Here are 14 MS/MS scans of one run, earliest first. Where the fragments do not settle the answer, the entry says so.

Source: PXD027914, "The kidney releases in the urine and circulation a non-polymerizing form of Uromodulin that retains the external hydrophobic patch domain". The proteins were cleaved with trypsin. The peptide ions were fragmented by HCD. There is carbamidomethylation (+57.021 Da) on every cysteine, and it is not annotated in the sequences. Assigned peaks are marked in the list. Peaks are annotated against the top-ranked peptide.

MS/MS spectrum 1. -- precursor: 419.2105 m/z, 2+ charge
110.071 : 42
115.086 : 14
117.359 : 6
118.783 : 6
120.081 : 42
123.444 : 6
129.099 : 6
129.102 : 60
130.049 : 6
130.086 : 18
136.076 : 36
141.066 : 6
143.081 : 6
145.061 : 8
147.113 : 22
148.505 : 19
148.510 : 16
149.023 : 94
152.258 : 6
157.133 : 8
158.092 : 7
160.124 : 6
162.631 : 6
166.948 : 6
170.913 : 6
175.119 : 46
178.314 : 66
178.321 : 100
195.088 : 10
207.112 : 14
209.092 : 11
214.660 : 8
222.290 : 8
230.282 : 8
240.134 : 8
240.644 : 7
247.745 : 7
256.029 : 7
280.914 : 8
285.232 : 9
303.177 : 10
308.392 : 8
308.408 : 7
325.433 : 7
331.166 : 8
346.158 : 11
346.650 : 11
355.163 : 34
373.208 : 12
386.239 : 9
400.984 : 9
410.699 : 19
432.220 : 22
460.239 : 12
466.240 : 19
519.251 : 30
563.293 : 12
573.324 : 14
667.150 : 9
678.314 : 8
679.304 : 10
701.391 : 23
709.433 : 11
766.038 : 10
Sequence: no reliable match

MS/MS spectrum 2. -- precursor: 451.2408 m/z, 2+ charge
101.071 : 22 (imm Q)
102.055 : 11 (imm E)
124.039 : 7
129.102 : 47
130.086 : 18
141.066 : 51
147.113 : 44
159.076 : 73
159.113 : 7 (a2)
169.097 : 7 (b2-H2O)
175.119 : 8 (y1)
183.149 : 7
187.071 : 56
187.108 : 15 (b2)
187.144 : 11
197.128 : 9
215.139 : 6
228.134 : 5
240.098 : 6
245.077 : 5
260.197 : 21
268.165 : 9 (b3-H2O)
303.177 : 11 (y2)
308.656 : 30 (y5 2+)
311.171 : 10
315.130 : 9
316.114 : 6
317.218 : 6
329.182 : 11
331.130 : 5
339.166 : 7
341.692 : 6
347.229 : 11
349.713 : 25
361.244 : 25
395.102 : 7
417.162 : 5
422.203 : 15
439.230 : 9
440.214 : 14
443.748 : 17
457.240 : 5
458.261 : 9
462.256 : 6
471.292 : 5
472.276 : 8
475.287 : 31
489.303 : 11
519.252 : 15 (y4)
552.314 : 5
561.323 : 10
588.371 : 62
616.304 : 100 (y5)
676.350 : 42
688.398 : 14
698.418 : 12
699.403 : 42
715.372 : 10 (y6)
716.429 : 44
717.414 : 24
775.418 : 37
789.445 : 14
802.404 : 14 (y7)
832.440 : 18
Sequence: VSVPSEQR - 95%

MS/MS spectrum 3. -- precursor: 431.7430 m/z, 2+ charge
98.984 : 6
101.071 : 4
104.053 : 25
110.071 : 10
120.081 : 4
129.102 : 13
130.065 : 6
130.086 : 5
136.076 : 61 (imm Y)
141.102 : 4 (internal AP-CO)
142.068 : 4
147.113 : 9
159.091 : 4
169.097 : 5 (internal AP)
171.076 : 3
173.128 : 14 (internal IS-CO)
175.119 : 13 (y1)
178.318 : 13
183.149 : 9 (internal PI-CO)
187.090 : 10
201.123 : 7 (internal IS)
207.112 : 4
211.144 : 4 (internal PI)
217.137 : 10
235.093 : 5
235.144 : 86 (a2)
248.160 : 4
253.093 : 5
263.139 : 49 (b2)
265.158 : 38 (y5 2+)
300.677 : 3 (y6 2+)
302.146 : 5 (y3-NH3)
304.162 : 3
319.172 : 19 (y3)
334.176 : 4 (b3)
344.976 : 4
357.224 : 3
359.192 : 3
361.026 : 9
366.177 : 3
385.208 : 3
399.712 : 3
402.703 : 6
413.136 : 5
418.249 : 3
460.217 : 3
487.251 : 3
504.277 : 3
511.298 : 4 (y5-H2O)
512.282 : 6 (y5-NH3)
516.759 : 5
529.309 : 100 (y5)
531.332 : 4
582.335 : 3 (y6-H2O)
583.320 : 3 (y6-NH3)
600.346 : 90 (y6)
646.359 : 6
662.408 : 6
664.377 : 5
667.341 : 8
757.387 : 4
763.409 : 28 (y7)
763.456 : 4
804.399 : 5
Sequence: VYAPISGR - 70%; else VYAPLSGR - 5%
The sequence fits with Ile and with Leu.

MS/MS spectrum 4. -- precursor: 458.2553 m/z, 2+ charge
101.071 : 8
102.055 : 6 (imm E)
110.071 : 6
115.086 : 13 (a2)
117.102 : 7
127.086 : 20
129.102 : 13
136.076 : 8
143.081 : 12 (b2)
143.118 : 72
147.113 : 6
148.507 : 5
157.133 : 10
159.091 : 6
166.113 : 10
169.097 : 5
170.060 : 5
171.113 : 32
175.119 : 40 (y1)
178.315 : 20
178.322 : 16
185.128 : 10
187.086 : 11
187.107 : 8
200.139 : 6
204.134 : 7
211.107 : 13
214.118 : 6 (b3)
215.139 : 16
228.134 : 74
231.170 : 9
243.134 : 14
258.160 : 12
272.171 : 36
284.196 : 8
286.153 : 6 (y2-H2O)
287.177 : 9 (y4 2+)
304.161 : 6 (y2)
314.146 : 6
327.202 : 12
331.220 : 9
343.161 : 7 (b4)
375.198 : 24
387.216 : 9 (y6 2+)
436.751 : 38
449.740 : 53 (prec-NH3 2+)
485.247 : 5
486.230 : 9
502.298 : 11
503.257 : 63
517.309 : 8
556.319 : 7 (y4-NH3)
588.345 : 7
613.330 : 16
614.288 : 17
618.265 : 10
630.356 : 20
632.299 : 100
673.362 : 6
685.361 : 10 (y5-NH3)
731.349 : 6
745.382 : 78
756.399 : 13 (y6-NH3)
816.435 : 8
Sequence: AAAELRER - 75%; else VWQANIGK - 5%
More than one sequence is compatible with the scan.

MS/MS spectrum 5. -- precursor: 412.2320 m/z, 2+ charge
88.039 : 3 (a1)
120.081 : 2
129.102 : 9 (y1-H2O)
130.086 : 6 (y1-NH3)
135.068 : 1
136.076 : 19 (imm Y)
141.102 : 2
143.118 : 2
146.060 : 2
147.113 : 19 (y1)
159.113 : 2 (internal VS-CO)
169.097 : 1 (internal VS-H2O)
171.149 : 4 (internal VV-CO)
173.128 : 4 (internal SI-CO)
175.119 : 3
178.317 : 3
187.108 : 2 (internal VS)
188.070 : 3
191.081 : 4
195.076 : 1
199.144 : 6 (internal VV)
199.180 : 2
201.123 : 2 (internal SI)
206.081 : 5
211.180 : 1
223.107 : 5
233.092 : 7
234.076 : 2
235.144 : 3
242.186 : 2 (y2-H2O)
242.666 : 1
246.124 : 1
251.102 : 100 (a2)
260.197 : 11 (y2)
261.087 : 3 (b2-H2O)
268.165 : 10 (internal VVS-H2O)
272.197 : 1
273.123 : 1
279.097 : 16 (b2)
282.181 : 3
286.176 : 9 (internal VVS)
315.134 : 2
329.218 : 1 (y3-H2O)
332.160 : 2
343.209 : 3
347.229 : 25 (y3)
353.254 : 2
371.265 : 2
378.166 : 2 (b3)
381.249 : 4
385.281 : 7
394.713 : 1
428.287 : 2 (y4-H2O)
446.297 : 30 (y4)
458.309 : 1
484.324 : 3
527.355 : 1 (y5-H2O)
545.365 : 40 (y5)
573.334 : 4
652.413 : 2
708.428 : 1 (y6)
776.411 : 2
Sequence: DYVVSIK - 95%

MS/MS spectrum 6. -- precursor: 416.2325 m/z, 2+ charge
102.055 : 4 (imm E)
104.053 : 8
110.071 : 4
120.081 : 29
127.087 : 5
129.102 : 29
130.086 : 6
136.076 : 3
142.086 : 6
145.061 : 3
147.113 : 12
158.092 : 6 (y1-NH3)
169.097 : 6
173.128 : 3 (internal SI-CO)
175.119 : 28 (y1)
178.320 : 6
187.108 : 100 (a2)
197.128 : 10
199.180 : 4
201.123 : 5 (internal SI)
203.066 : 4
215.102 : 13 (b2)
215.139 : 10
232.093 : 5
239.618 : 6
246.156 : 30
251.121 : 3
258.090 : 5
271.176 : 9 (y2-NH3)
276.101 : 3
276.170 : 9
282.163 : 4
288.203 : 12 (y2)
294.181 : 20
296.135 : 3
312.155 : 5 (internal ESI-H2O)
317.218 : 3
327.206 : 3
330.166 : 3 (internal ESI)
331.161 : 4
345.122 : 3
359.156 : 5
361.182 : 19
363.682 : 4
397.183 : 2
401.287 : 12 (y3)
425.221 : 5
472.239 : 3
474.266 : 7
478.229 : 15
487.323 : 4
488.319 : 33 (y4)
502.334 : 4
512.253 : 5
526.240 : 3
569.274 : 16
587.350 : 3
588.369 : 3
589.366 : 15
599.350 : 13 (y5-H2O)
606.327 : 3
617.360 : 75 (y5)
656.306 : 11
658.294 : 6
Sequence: DVESIIR - 90%
Apparently also in the isolation window: FKSDISGSMFK/3 at m/z 416.21, with y1 147.113, b2 276.170, y2 294.181, y3 425.221, b4 478.229, y4 512.253, y5 569.274, y6 656.306

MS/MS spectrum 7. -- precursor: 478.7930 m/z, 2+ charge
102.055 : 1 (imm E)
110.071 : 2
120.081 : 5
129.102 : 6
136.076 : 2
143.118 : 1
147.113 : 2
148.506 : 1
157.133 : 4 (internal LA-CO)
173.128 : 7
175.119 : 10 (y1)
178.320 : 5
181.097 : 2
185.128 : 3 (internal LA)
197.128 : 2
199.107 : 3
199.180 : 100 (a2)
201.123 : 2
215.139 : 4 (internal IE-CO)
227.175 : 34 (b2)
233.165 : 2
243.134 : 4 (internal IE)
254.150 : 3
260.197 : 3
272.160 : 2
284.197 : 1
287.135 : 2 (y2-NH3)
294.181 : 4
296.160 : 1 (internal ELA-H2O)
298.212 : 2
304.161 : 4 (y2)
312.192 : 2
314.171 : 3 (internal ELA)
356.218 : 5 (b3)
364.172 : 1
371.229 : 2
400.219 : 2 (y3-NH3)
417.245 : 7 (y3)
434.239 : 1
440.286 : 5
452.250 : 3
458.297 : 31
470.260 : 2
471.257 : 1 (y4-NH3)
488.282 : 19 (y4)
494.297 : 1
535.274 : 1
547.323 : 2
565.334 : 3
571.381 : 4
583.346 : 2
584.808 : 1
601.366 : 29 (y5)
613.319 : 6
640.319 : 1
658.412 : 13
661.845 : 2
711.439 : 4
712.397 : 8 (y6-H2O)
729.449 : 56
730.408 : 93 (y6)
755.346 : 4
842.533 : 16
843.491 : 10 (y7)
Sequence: LIELALER - 98%
Apparently also in the isolation window: ILASLPTIK/2 at m/z 478.31, with y1 147.113, y2 260.197, b3 298.212, y4 458.297, y5 571.381, y6 658.412, y7 729.449, y8 842.533

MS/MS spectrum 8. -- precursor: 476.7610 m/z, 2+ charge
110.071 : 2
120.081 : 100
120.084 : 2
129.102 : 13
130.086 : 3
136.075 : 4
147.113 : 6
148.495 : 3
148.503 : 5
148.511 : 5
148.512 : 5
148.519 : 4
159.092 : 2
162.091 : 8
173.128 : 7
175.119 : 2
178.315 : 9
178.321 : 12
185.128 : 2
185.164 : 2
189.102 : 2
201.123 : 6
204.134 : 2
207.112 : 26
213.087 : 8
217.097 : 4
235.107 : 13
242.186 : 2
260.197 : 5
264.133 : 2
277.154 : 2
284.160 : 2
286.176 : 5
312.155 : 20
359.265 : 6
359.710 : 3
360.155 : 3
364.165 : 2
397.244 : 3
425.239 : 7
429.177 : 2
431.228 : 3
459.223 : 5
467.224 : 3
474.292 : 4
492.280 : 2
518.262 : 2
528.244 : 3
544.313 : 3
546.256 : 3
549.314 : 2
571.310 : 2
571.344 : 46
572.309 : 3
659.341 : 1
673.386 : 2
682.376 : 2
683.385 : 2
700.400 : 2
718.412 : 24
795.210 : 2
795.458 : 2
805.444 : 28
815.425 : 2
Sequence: none found

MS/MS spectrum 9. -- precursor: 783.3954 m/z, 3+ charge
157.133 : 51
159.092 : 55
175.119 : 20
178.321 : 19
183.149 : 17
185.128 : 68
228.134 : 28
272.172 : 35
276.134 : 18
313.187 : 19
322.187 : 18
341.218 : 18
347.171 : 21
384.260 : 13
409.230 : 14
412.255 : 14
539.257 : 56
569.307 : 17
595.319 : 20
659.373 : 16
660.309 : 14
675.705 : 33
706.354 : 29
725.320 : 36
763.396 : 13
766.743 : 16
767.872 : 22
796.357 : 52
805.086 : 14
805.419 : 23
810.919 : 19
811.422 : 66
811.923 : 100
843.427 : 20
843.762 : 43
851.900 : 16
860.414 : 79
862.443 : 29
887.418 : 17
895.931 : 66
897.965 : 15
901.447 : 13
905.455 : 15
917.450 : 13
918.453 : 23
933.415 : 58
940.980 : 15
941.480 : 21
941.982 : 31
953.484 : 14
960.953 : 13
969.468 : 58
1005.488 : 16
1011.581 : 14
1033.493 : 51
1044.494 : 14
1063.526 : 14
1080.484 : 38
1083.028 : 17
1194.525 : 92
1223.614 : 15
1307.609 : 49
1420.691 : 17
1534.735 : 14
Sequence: unidentified
A peptide near this m/z would explain some peaks: ALVGAFAGQNLINFHAADGSGYR/3 at m/z 783.73, with y1 175.119, b2 185.128, b4 341.218, b5 412.255, y5 539.257, y7 725.320, y8 796.357, y9 933.415, y10 1080.484, y11 1194.525, y12 1307.609, y13 1420.691, y14 1534.735

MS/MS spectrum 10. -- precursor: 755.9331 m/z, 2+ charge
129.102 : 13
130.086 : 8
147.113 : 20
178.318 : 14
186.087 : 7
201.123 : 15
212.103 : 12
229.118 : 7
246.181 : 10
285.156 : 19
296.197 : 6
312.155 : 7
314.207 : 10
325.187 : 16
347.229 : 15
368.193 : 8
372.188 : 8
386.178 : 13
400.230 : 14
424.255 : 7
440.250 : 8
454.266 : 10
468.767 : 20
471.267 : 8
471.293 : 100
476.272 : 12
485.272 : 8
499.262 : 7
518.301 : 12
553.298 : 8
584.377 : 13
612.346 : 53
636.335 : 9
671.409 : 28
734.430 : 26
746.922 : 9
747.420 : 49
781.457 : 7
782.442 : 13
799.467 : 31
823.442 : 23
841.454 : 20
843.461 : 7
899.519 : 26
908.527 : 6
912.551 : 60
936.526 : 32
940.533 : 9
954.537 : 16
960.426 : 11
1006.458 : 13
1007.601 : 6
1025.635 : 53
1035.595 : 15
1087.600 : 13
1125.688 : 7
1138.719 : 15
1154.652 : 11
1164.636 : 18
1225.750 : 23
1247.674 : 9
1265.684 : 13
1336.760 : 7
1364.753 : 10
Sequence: no confident match
A peptide near this m/z would explain some peaks: VGQSLLLQSLPNLK/2 at m/z 755.45, with y1 147.113, b3 285.156, b4 372.188, y4 471.293, b5 485.272, y5 584.377, y6 671.409, y7 799.467, y8 912.551, y9 1025.635, y10 1138.719, y11 1225.750

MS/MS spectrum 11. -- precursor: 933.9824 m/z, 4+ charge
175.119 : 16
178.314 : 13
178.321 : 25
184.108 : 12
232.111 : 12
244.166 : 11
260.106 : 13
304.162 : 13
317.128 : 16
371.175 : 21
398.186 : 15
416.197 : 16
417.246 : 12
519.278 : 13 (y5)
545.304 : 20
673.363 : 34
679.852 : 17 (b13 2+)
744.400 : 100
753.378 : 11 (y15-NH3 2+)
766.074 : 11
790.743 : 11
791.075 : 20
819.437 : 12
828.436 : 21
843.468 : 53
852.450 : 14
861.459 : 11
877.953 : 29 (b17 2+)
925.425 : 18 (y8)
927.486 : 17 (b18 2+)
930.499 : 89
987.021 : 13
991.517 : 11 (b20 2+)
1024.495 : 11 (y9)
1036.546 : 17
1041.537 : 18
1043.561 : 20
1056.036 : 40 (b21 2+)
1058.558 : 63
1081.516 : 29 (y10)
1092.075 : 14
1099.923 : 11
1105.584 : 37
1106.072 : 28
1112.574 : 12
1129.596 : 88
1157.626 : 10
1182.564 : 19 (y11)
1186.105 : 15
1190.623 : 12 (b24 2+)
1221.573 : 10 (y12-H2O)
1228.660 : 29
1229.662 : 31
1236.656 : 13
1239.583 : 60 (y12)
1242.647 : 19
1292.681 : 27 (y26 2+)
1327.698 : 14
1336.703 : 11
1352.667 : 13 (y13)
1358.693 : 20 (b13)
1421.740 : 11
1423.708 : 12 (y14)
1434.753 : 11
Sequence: AGKYPMKPGMSPIPGLEVAGEVVALGTGVNEYSLGDK isolated at M+1 - 90%

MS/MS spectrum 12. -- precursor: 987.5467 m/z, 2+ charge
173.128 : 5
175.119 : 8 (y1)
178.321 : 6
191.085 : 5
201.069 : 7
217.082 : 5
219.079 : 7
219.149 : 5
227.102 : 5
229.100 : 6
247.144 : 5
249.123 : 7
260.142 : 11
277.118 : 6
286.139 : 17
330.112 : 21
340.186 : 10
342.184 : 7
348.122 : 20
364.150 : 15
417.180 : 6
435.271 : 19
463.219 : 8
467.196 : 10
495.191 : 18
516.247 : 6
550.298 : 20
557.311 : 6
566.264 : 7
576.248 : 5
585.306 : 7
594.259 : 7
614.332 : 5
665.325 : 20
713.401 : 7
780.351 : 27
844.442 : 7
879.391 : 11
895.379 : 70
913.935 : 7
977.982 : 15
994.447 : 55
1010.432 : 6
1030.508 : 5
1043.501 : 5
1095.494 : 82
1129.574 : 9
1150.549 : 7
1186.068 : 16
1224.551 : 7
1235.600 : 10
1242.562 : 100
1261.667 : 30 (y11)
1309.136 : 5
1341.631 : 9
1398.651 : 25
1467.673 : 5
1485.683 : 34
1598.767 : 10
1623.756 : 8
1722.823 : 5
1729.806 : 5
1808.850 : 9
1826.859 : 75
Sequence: FIPELLPLFAPNVNSFR - 40%

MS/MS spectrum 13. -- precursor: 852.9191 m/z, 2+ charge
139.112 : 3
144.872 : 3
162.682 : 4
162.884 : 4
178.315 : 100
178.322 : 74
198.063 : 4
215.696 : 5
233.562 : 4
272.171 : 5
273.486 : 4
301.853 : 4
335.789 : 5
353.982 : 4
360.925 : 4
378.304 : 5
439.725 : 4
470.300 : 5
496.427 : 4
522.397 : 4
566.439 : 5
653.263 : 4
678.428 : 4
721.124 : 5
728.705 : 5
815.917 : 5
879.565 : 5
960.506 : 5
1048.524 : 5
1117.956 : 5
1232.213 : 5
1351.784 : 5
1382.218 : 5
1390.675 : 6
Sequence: unidentified

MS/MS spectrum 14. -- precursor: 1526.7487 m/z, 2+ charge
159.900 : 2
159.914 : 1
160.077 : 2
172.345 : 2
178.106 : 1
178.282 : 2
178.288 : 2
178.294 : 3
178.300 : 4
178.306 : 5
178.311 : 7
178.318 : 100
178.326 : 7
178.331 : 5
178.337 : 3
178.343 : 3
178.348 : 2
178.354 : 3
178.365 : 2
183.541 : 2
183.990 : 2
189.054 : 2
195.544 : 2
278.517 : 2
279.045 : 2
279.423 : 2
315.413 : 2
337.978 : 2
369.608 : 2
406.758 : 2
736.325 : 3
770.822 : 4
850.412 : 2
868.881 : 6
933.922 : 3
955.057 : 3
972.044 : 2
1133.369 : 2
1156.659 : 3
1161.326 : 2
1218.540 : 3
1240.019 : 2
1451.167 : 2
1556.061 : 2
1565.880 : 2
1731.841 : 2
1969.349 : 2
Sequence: not identified